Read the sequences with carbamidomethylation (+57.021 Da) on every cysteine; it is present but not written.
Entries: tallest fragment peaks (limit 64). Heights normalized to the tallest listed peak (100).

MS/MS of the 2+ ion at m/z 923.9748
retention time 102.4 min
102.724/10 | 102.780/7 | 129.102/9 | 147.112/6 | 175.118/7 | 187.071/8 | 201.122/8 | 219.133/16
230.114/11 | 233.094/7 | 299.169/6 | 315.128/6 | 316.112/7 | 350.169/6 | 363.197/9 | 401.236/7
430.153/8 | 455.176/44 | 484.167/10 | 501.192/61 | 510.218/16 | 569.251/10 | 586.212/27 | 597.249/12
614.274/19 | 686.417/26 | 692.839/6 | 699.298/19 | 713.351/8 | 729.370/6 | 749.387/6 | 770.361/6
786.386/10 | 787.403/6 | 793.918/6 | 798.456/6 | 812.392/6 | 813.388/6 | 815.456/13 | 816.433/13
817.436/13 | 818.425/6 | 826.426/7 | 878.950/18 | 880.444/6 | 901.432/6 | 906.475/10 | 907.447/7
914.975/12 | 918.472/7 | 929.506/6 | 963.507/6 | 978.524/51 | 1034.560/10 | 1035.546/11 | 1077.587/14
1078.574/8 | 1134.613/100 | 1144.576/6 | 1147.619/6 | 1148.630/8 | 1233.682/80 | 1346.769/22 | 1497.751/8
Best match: DAENAIVGVYEPLLSTR
Match probability: 90%
Chemical formula: C81H131N21O28 | Mass error: -6.6 ppm | Matched intensity: 54% | Cleavages seen: 12 of 16 | Protein: RagB/SusD family nutrient uptake outer membrane protein (DWX27_13665, A0A3E4KX53) | Position in protein: 43-59 | Protein's organism: Bacteroides intestinalis | Order not shown by the fragments: D1-A2, P12-L14, S15-T16
Marked peaks:
- y(1), 175.118
- b(2), 187.071
- int LS, 201.122
- int NAI, 299.169
- int AEN, 315.128
- b(3), 316.112
- y(3), 363.197
- b(4), 430.153
- b(5)-NH3, 484.167
- b(5), 501.192
- b(6)-NH3, 597.249
- b(6), 614.274
- y(6), 686.417
- b(7), 713.351
- b(8), 770.361
- y(7), 815.456
- precursor-H2O²⁺, 914.975
- y(8), 978.524
- y(9), 1077.587
- y(10), 1134.613
- y(11), 1233.682
- y(12), 1346.769

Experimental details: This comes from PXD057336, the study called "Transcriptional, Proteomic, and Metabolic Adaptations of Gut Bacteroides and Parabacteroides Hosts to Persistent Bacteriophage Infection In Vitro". The digesting enzyme was trypsin. The spectra come from Orbitrap Exploris 480, and fragmentation was by HCD.